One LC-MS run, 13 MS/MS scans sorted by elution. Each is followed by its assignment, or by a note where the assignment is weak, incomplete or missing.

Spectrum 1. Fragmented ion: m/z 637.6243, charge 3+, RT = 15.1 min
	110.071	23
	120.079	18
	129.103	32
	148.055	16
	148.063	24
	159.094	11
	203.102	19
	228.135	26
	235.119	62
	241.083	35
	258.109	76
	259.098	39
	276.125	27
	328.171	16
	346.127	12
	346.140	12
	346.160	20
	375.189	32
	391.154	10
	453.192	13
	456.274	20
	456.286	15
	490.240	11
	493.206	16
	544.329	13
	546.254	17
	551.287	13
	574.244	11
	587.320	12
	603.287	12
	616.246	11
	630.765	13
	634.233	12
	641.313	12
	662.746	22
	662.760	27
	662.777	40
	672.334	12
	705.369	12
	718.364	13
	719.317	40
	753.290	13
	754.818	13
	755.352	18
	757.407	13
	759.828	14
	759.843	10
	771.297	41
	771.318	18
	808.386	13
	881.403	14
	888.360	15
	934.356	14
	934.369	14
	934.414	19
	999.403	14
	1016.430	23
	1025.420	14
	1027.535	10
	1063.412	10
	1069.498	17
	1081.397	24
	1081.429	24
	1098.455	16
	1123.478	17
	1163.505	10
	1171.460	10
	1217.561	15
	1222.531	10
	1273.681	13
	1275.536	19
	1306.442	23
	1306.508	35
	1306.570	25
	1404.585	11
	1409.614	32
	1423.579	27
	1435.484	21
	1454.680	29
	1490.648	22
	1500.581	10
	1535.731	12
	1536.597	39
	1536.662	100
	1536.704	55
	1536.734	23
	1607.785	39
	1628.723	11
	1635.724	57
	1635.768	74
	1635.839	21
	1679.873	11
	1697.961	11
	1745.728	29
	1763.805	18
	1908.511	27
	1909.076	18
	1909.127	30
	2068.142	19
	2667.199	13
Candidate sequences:
* HPEEYDYM[Oxidation]KDIVVQE, 99%
Elemental formula: C84H123N19O30S | Backbone bonds with an ion: 10 of 14 | Protein match: Calumenin (CALU, O43852) | Protein positions: 181-195
Peak identities:
1536.662  b12
258.109  y2-18
235.119  b2
1635.724  b13
771.297  b6
719.317  b11^2
259.098  y2-17
1306.508  b10-18
375.189  y3
276.125  y2
662.760  b10^2
1081.397  b8
148.063  y1
110.071  imm. H
346.160  b3-18
1763.805  b14
493.206  b4
456.286  int(KDIV)
934.356  b7
759.828  b12-18^2
753.290  b6-18
634.233  int(PEEYD)
1063.412  b8-18

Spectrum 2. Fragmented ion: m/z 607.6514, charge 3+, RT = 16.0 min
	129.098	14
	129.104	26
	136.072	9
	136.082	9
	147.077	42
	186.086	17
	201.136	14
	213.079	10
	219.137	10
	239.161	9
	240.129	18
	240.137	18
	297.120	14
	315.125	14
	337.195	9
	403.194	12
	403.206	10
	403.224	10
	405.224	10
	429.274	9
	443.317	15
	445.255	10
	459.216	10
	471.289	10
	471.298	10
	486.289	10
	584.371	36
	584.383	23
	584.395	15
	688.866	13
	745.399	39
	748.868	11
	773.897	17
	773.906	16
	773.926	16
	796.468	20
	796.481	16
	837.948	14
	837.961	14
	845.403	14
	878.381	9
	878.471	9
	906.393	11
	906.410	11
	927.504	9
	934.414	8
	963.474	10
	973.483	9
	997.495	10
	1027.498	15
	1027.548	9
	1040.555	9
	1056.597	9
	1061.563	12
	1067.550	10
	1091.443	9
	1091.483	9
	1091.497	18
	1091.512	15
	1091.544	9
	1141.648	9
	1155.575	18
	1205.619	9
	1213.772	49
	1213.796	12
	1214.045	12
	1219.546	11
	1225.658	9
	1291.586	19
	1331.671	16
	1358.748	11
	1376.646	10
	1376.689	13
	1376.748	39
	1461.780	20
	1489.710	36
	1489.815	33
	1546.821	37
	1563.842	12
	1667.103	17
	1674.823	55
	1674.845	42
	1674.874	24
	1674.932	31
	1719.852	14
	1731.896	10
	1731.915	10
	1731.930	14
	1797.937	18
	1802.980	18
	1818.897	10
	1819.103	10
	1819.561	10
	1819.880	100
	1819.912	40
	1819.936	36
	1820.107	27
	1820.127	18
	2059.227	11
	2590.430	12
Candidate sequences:
* KQTIIPDYRNM[Oxidation]IGQGA, 99%
Elemental formula: C78H129N23O25S | Backbone bonds with an ion: 8 of 15
Peak identities:
1674.823  y15-18
147.077  y2
745.399  b12^2
1546.821  b13
584.371  b5
1489.815  b12
1674.874  b14
796.468  b7
1461.780  a12
240.137  b2-17
773.897  y14-18^2
773.906  b13^2
315.125  y4-17
845.403  y8-17
837.948  b14^2
688.866  b11^2
1376.689  b11
1358.748  b11-18
1219.546  y11-18
1731.896  b15
471.289  b4
445.255  y5
239.161  b2-18

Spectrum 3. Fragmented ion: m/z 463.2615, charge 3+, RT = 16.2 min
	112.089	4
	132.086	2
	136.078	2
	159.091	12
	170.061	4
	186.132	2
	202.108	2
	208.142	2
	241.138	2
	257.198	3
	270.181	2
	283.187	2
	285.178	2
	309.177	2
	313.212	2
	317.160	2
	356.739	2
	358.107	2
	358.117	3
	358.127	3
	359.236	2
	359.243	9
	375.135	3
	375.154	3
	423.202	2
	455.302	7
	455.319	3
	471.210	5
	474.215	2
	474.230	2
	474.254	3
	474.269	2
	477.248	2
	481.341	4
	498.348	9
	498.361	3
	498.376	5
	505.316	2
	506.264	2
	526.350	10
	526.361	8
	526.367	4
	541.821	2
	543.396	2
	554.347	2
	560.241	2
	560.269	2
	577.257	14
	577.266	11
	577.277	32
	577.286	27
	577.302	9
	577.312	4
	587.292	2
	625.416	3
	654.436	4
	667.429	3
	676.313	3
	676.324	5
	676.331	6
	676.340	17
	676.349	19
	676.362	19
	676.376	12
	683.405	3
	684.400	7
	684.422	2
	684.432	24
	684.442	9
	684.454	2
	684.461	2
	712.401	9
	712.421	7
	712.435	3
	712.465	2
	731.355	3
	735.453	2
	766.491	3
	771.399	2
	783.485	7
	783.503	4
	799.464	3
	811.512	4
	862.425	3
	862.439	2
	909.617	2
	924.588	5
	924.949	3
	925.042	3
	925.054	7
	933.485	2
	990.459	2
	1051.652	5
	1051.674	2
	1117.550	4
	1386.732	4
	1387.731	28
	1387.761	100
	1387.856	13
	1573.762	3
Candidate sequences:
* RKLGAWVCDRLA, 99%
Elemental formula: C61H102N20O15S | Backbone bonds with an ion: 6 of 11 | Protein match: Low affinity immunoglobulin epsilon Fc receptor (FCER2, P06734) | Protein positions: 275-286
Peak identities:
1387.761  prec
577.277  y5
684.432  a6
676.349  y6
159.091  imm. W
526.350  b5
498.348  a5
359.243  y3
455.302  b4
712.421  b6
783.503  a7
811.512  b7
112.089  imm. R-17
862.425  y7
506.264  b9-18^2
423.202  y7-17^2
474.269  y4
560.241  y5-17
933.485  y8

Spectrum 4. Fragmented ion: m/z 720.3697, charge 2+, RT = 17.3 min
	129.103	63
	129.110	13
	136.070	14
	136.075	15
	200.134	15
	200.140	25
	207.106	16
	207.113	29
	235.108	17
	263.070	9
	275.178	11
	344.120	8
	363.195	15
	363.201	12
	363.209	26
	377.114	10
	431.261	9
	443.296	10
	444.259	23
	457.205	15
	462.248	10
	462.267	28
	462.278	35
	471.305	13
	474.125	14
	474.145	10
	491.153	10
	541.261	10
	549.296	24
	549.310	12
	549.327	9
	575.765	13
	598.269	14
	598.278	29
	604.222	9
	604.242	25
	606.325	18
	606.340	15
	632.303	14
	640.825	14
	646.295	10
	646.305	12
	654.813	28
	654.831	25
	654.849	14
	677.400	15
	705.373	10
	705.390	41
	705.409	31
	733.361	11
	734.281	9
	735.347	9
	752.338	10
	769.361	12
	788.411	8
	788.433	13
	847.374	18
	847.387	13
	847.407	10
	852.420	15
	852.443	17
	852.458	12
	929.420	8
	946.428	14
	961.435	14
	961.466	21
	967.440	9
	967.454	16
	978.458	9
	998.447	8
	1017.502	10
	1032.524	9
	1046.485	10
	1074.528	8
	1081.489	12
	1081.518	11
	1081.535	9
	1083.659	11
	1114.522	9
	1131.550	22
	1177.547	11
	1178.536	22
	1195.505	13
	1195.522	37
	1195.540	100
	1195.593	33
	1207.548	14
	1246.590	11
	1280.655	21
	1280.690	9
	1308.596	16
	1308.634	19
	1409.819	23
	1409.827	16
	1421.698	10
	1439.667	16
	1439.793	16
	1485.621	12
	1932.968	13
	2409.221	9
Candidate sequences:
* YAKVSGVM[Oxidation]DNNIL, 99%
Elemental formula: C62H102N16O21S | Backbone bonds with an ion: 11 of 12 | Protein match: Prolactin receptor (PRLR, P16471) | Protein positions: 546-558
Peak identities:
1195.540  b11
705.390  b7
598.278  b11^2
207.113  a2
654.813  b12^2
462.267  b4
444.259  b4-18
1178.536  b11-17
1131.550  b11-64
1308.634  b12
606.325  b6
235.108  b2
967.454  b9
136.075  imm. Y
677.400  a7
852.420  b8
457.205  int(DNNI)
961.435  y9-17
788.433  b8-64
1081.489  b10
646.305  b12-17^2
549.310  b5
363.201  b3
1177.547  b11-18
377.114  int(M[Oxidation]DN)
541.261  b10^2
1017.502  b10-64
491.153  int(M[Oxidation]DNN)
735.347  y6
978.458  y9
344.120  int(DNN)

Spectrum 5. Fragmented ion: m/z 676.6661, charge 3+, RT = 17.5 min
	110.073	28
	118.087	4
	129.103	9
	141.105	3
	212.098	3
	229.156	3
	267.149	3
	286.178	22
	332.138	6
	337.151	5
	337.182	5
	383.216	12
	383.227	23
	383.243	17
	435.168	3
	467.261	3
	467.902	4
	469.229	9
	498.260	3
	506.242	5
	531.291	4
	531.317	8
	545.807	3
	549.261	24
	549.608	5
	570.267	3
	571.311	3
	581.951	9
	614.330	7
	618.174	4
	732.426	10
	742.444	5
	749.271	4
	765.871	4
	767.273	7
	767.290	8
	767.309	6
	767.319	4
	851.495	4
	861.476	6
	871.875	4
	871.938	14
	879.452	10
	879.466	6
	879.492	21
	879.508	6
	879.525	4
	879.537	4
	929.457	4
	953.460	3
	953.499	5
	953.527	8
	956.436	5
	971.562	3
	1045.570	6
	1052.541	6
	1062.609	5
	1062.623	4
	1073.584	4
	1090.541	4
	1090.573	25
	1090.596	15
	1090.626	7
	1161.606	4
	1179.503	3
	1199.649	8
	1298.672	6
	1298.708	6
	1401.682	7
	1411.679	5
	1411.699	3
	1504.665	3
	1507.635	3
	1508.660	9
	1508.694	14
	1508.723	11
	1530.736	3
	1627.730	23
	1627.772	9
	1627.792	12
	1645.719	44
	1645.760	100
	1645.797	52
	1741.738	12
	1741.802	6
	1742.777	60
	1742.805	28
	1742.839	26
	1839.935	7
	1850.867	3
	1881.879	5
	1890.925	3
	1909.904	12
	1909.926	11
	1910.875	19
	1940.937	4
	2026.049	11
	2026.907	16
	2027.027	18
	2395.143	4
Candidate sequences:
* HPDRIIFPNHACEDPPAV, 99%
Elemental formula: C90H134N26O26S | Backbone bonds with an ion: 12 of 17 | Protein match: Low-density lipoprotein receptor-related protein 10 (LRP10, Q7Z4F1) | Protein positions: 17-34
Peak identities:
1645.760  b14
110.073  imm. H
1742.805  b15
1090.573  b9
383.227  y4
1627.730  b14-18
286.178  y3
879.492  b7
1910.875  b17
871.938  b15^2
732.426  b6
1401.682  b12
614.330  b10^2
1298.672  b11
861.476  b7-18
332.138  b3-18
506.242  b4
118.087  y1
1073.584  b9-17
851.495  a7
765.871  b13^2
545.807  b9^2
498.260  y5
1530.736  b13
1890.925  y17

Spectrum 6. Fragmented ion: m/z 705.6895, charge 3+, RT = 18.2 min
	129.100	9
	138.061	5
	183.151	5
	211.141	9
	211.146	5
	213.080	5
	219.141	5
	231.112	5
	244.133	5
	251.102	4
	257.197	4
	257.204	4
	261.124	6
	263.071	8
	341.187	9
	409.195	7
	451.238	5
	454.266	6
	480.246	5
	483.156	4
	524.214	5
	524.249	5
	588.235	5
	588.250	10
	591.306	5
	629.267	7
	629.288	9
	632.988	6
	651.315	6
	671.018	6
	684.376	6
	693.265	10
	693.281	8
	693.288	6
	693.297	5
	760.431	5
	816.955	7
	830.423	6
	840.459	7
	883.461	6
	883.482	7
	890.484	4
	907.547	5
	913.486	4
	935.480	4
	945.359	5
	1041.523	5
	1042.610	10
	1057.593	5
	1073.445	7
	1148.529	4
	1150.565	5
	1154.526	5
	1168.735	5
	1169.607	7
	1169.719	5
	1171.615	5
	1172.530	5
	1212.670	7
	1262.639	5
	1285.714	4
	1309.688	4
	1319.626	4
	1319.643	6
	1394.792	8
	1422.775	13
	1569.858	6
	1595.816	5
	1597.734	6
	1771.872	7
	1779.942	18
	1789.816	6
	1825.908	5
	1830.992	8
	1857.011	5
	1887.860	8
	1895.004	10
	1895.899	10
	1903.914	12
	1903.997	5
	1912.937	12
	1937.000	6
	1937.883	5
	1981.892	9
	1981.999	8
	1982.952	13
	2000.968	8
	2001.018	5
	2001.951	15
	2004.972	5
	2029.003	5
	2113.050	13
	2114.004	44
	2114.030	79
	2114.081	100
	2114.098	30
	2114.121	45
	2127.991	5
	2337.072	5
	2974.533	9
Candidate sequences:
* LPDKTLQFVKDHPLM[Oxidation]DDS, 99%
Elemental formula: C93H147N23O31S | Backbone bonds with an ion: 14 of 17 | Protein match: Semaphorin-4D (SEMA4D, Q92854) | Protein positions: 386-403
Peak identities:
1779.942  b15
2001.951  y17
1422.775  b12
1042.610  b9
1895.004  b16
629.288  y6-64
1830.992  b16-64
1887.860  y16-17
693.281  y6
1394.792  a12
1771.872  y15-18
816.955  b14^2
1073.445  y9
1789.816  y15
651.315  y11-18^2
454.266  b4
945.359  y8
1172.530  y10
760.431  b13^2
183.151  a2
211.146  b2
1154.526  y10-18
483.156  y4
890.484  b15^2
1319.626  y11
1285.714  b11

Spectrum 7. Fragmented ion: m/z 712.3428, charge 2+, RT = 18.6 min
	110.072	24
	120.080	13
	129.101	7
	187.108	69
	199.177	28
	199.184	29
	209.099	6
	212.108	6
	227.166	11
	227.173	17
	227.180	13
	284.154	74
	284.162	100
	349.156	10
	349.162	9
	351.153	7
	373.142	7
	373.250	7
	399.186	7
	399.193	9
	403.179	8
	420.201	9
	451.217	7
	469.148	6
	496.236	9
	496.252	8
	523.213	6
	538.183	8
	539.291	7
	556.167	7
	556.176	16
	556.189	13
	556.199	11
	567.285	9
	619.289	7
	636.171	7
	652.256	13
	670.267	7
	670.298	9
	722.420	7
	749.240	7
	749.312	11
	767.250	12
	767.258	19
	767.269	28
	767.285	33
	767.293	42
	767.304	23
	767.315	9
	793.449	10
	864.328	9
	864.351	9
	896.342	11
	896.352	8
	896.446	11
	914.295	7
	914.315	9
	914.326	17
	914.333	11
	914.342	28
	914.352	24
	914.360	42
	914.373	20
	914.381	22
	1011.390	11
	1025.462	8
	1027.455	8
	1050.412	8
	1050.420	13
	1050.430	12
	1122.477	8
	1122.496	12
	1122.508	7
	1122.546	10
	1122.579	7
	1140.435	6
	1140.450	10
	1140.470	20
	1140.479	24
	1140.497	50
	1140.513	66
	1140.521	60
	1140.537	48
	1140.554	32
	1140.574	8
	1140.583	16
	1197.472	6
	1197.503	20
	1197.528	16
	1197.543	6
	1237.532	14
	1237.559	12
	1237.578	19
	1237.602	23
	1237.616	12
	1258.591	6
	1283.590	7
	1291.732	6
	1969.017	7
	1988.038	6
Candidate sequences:
* IIFPNHACEDPPA, 99%
Elemental formula: C64H94N16O19S | Backbone bonds with an ion: 7 of 12 | Protein match: Low-density lipoprotein receptor-related protein 10 (LRP10, Q7Z4F1) | Protein positions: 21-33
Peak identities:
284.162  y3
187.108  y2
1140.513  b10
199.177  a2
110.072  imm. H
1197.503  y11
227.173  b2
652.256  int(PNHACE)
120.080  imm. F
1237.559  b11
1050.430  y10
896.446  b8
793.449  b7
496.236  int(FPNH)
420.201  int(PNHA)
349.162  int(PNH)
399.186  y4
1122.508  b10-18
619.289  b11^2
523.213  int(PNHAC)

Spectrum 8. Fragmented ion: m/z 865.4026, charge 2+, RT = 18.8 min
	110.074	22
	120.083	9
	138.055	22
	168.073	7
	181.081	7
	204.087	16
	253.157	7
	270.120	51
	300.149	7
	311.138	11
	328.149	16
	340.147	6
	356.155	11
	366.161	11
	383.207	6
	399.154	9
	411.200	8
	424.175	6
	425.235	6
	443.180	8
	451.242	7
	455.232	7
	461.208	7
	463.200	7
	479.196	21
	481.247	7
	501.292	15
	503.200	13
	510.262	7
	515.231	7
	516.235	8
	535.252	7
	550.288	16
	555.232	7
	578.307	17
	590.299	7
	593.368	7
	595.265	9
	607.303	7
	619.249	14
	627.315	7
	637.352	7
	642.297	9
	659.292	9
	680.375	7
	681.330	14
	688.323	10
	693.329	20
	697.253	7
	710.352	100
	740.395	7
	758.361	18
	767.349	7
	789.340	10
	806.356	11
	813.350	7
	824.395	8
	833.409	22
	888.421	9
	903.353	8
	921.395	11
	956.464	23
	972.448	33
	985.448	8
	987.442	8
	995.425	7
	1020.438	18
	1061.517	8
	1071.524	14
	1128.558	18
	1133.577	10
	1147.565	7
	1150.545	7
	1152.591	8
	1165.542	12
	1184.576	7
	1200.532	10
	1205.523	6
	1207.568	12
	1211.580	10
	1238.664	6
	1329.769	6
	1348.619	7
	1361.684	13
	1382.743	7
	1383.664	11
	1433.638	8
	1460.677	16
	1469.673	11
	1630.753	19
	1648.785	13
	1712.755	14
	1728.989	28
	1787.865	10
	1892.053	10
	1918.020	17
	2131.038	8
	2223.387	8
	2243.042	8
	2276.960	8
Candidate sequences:
* VPSGNM[Oxidation]GVFDPTEIHN, 99%
Elemental formula: C74H112N20O26S | Backbone bonds with an ion: 9 of 15 | Protein match: Protein cornichon homolog 4 (CNIH4, Q9P003) | Protein positions: 88-103
Peak identities:
710.352  y6
270.120  y2
972.448  y8
956.464  b10-64
833.409  prec-64^2
110.074  imm. H
693.329  y6-17
1630.753  y15
1128.558  y10
758.361  b8
1020.438  b10
578.307  int(PTEIH)
1460.677  b14
328.149  int(PTE)
1071.524  y9
503.200  int(PSGNM[Oxidation])
1469.673  y14-64
356.155  int(PSGN)
1211.580  y11-64
1200.532  b12-18
888.421  b9-17
120.083  imm. F
659.292  b7
443.180  int(DPTE)
767.349  y14^2
481.247  int(TEIH)
461.208  int(FDPT)
455.232  b5
383.207  y3

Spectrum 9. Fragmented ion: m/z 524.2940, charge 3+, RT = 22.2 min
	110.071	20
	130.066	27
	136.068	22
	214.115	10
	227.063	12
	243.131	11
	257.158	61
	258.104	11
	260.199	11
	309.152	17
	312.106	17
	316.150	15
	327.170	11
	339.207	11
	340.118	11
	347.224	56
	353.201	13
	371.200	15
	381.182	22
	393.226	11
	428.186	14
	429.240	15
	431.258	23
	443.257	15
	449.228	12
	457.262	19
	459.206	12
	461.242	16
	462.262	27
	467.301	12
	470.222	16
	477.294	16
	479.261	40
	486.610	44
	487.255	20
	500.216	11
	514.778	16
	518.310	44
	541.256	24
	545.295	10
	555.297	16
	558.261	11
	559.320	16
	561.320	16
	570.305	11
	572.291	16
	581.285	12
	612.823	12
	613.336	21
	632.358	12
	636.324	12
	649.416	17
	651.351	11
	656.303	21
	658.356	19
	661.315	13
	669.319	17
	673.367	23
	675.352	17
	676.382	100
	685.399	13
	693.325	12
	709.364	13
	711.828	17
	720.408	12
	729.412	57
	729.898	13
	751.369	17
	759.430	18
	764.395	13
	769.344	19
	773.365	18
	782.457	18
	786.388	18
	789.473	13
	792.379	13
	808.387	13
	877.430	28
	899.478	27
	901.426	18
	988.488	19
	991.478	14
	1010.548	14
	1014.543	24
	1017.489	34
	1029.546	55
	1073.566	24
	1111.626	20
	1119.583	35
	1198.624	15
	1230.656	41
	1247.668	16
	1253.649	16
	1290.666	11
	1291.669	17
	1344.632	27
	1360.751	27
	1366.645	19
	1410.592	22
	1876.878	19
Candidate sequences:
* LPIQKSIDDVDSKL, 99%
Elemental formula: C69H119N17O24 | Backbone bonds with an ion: 10 of 13 | Protein match: Phospholipase D1 (PLD1, Q13393) | Protein positions: 535-548
Peak identities:
729.412  y13^2
347.224  y3
518.310  prec-18^3
1230.656  y11-17
1119.583  y10
462.262  y4
1360.751  y12
487.255  y9-18^2
658.356  y6-18
773.365  y7-18
649.416  b6-18
561.320  y5
555.297  b10^2
1247.668  y11
316.150  int(SID)
1010.548  b9
991.478  y9
612.823  b11^2
720.408  b13^2
467.301  int(PIQK)
339.207  int(PIQ)
260.199  y2

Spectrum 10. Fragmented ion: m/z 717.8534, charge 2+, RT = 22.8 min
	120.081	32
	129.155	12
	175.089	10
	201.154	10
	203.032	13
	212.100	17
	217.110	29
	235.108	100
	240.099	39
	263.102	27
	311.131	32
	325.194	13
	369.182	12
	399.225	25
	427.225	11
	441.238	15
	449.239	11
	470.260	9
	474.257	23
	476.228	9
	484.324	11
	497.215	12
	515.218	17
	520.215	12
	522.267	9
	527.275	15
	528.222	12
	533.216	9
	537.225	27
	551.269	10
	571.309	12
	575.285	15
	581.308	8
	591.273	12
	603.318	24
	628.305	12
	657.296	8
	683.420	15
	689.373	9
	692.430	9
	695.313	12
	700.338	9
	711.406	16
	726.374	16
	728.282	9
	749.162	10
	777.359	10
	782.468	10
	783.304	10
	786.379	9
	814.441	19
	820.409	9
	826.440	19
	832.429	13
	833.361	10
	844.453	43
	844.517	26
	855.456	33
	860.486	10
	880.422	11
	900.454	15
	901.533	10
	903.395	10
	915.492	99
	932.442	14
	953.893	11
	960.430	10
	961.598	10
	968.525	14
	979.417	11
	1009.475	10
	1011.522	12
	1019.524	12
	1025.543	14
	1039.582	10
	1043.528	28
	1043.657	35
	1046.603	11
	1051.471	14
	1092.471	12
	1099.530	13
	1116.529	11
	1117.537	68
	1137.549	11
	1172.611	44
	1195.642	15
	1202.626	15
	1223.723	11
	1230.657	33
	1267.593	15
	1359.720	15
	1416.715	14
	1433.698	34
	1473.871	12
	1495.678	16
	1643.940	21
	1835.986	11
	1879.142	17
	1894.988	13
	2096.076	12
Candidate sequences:
* DFEQAQLERIAD, 99%
Elemental formula: C61H95N17O23 | Backbone bonds with an ion: 8 of 11 | Protein match: Anthrax toxin receptor 2 (ANTXR2, P58335) | Protein positions: 180-191
Peak identities:
235.108  a2
915.492  y8
1117.537  b9
1172.611  y10
844.453  y7
1230.657  b10
120.081  imm. F
1043.528  y9
263.102  b2
603.318  y5
474.257  y4
826.440  y7-18
1202.626  a10
1025.543  y9-18
1099.530  b9-18
520.215  b4
449.239  y8-18^2
522.267  y9^2

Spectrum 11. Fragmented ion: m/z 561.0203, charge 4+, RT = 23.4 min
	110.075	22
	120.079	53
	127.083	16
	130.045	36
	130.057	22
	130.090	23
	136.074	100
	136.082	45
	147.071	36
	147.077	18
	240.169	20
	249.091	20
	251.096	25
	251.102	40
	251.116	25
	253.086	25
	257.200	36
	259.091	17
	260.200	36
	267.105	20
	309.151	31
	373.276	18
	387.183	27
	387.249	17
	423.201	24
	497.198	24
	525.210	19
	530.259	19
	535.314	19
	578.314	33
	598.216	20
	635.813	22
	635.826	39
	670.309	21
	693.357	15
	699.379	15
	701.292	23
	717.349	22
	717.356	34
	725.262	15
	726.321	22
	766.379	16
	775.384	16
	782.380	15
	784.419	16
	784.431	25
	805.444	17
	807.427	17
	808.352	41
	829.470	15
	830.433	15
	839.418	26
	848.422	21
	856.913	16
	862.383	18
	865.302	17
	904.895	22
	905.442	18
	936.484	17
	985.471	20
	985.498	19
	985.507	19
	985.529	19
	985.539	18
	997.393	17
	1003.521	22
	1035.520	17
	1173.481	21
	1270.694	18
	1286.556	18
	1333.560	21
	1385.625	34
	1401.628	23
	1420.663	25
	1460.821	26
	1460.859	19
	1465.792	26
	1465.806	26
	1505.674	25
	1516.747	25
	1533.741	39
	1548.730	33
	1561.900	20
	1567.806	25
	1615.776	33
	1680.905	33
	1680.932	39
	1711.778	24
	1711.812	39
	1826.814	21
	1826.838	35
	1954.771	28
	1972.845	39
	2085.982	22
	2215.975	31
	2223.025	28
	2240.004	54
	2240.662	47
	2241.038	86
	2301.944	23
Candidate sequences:
* GPIFDYDYDGLHDTEDKIK, 99%
Elemental formula: C101H145N23O35 | Backbone bonds with an ion: 9 of 18 | Protein match: Autotaxin (ENPP2, Q13822) | Protein positions: 736-754
Peak identities:
136.074  imm. Y
2241.038  prec
120.079  imm. F
808.352  b7
260.200  y2
1548.730  y13
578.314  y10^2
423.201  int(DGLH)
1711.778  y14
130.090  y1-17
904.895  y15-18^2
717.349  y12^2
635.813  y11^2
848.422  y7
1826.814  y15
240.169  a3
530.259  b5
985.498  y8
127.083  a2
830.433  y7-18

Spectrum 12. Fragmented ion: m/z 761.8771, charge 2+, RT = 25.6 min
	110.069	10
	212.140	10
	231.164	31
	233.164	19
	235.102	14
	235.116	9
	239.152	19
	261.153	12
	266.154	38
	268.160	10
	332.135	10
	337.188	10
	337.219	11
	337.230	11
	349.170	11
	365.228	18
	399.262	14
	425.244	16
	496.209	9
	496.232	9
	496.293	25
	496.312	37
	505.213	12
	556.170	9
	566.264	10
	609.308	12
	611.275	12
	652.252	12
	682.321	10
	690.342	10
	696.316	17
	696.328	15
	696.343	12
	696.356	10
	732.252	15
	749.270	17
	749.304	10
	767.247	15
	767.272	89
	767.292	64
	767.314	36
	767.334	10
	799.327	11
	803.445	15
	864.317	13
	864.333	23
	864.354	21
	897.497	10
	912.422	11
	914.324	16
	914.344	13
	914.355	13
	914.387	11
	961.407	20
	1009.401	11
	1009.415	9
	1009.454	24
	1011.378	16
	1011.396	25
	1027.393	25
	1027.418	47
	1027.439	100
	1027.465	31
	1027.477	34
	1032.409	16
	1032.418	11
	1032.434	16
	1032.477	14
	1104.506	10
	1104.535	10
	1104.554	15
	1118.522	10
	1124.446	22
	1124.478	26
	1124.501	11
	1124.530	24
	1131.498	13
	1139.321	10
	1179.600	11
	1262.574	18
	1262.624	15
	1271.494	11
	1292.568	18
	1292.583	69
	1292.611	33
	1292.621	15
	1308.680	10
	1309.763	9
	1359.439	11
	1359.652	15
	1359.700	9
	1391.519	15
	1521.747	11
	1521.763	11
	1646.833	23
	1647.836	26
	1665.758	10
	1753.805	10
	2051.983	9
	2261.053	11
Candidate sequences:
* IFPNHACEDPPAVL, 99%
Elemental formula: C69H103N17O20S | Backbone bonds with an ion: 8 of 13 | Protein match: Low-density lipoprotein receptor-related protein 10 (LRP10, Q7Z4F1) | Protein positions: 22-35
Peak identities:
1027.439  b9
496.312  y5
231.164  y2
1124.478  b10
233.164  a2
1262.574  y12
1292.568  b12
696.328  b13^2
399.262  y4
261.153  b2
505.213  b9-18^2
611.275  b11^2
609.308  b5
912.422  b8
110.069  imm. H
1009.415  b9-18

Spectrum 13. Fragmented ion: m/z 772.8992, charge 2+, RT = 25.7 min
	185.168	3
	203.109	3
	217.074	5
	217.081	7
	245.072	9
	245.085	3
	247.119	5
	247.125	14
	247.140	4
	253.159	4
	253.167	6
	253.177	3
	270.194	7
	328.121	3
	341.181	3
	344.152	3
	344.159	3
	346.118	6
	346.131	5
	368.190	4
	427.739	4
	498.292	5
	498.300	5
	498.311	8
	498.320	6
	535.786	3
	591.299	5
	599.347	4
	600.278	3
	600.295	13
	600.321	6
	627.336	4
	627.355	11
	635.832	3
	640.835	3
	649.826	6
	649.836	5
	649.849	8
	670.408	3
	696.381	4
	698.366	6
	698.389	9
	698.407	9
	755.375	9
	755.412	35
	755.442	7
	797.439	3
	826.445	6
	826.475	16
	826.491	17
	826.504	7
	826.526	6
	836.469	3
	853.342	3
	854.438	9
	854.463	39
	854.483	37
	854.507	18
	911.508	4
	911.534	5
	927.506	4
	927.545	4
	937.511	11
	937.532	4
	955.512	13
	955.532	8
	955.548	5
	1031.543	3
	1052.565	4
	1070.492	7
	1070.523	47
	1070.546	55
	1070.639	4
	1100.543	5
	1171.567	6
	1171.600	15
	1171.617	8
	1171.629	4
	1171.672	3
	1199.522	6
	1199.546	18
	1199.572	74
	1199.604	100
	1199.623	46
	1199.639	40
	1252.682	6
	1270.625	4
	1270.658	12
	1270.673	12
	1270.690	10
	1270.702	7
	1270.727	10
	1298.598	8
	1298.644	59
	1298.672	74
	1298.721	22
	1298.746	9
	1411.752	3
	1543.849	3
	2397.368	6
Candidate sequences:
* IRLDEAGVTDEVLD, 50%
* LRLDEAGVTDEVLD, 50%
Mass alone cannot separate the I and L versions.
Peak identities, taking the likeliest candidate:
1199.604  b11
1298.672  b12
1070.546  b10
854.483  b8
755.412  b7
826.491  a8
1171.600  a11
247.125  y2
600.295  b11^2
955.512  b9
1270.673  a12
937.511  b9-18
627.355  b5
698.389  b6
270.194  b2
253.167  b2-17
591.299  b11-18^2
649.836  b12^2
346.131  int(TDE)
498.300  b4
1052.565  b10-18
599.347  a5
427.739  b8^2
535.786  b10^2
344.152  int(DEV)
328.121  int(TDE-18)
836.469  b8-18
1411.752  b13
640.835  b12-18^2

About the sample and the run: The sample under study is from Homo sapiens. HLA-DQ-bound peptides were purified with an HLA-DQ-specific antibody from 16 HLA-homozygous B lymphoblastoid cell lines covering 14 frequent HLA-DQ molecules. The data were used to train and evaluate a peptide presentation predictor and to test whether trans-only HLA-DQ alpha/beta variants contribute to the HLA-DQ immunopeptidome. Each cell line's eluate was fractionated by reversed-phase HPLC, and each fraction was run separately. Recorded for this sample: run type: fraction series; strain: IHW09063; material: HLA-homozygous B lymphoblastoid cells; medium: RPMI with 15% fetal bovine serum and sodium pyruvate; extract: HLA-DQ-bound peptides (SPVL3 antibody affinity eluate); fraction: RP-HPLC fraction 21. Digestion enzyme: none used. For these measurements the instrument was TripleTOF 5600.